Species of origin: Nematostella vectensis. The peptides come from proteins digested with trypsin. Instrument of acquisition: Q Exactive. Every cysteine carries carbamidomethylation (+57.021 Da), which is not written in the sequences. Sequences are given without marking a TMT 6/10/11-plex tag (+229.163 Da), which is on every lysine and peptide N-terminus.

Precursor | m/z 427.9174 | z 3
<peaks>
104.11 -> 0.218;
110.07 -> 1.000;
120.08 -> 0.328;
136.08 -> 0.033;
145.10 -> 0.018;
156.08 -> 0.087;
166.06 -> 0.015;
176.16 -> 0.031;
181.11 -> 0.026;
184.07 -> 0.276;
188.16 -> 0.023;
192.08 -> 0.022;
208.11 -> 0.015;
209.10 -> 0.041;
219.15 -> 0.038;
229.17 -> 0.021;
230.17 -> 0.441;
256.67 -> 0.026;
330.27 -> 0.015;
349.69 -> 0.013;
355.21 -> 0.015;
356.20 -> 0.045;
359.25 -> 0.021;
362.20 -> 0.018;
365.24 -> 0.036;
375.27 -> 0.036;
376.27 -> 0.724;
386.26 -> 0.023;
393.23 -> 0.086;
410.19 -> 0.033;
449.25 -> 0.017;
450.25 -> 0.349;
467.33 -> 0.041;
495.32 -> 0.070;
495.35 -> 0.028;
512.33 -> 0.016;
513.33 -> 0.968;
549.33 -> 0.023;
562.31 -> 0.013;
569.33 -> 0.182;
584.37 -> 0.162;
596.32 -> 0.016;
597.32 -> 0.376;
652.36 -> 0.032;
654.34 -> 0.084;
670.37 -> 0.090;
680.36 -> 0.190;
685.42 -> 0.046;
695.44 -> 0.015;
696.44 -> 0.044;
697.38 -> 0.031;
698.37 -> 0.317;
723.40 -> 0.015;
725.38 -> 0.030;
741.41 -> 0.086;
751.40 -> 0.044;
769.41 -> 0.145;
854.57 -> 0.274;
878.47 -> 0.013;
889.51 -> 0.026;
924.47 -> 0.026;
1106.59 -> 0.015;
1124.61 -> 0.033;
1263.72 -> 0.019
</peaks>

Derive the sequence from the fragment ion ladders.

The precursor ion at m/z 427.9174 carries charge 3+, so its neutral mass is 1280.730 Da.

y series from the C-terminal end, starting value H2O + H+ (19.018):
y1 376.27: +357.25 = K(+229.16)
y2 513.33: +137.06 = H
y3 584.37: +71.04 = A
y4 685.42: +101.05 = T
y6 889.51: +204.09 = possibly F + G (order not shown)
Gap from the last y ion to MH+: 392.23 = Y with the terminal +229.16

The b series is read from the N-terminus and starts from a proton (1.007):
b1 393.23: +392.22 = Y with the terminal +229.16
b2 450.25: +57.02 = G
b3 597.32: +147.07 = F
b4 698.37: +101.05 = T
b5 769.41: +71.04 = A
From the end of the b ladder to the whole peptide (MH+, less water): 494.32 = possibly H + K(+229.16) (order not shown)

The match is YGFTAHK (calculated mass 1280.728 Da).

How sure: high
Matched peaks: 110.07 -> immonium H | 120.08 -> immonium F | 136.08 -> immonium Y | 181.11 -> int(AH-CO) | 209.10 -> int(AH) | 230.17 -> tag ion | 359.25 -> y1-NH3 | 365.24 -> a1 | 376.27 -> y1 | 393.23 -> b1 | 450.25 -> b2 | 495.32 -> y2-H2O | 513.33 -> y2 | 569.33 -> a3 | 584.37 -> y3 | 597.32 -> b3 | 670.37 -> a4 | 680.36 -> b4-H2O | 685.42 -> y4 | 698.37 -> b4 | 741.41 -> a5 | 751.40 -> b5-H2O | 769.41 -> b5 | 889.51 -> y6